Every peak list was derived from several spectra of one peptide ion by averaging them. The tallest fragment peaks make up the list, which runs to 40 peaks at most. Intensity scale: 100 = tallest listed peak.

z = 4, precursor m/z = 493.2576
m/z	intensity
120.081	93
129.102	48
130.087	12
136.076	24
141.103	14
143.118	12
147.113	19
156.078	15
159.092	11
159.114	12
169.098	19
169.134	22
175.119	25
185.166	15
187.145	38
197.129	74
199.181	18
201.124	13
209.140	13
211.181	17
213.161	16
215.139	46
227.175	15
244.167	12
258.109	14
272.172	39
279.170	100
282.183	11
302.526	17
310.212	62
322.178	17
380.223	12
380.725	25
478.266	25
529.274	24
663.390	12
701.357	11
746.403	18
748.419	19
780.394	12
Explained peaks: 175.12 y(1), 272.17 y(2), 529.27 y(4), 701.36 y(6), 227.18 b(2), 199.18 a(2)
Assignment: LLMAIGEPVMVDTAQEPR
Confidence in the match: probable, 90%
Mods: none; Chemical formula: C85H144N22O27S2; Explained intensity: 13%; Cleavages seen: 5 of 17; Protein: Serine/threonine kinase YeaG (yeaG, P0ACY3); Position in protein: 42-59; Protein's organism: Escherichia coli; Residues the ladder does not order: M3-D12, T13-A14, Q15-E16

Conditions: The sample was obtained from Escherichia coli. These are HCD spectra.